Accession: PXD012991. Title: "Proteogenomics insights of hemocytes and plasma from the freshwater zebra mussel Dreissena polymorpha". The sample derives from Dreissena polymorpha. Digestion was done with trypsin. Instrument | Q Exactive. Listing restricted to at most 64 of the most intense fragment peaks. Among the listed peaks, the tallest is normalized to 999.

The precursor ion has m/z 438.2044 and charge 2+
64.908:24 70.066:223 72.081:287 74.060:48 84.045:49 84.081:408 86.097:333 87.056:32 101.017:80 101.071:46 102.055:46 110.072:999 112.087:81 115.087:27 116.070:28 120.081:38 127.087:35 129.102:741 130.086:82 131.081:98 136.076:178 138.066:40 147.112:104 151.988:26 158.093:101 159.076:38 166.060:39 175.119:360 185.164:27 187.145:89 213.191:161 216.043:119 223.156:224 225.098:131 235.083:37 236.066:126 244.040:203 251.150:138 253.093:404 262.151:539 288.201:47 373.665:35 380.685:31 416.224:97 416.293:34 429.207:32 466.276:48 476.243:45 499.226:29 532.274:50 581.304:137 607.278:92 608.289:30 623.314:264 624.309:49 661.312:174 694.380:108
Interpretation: DHFVDSR
ID confidence: firm
Elemental formula: C37H54N12O13
Calculated mass: 874.3933 Da
Bonds covered: 5 of 6
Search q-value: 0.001
Protein match: Uncharacterized protein (DPMN_013757, A0A9D4S3Y4)
Residues: 525-531
Measured neutral mass: 874.394 Da
Stretches of unproven order: D1-H2
Annotated peaks:
* 72.081 = V immonium
* 110.072 = H immonium
* 112.087 = R-NH3 immonium
* 120.081 = F immonium
* 158.093 = y1-NH3
* 175.119 = y1
* 225.098 = a2
* 235.083 = b2-H2O
* 253.093 = b2
* 262.151 = y2
* 476.243 = y4
* 499.226 = b4
* 623.314 = y5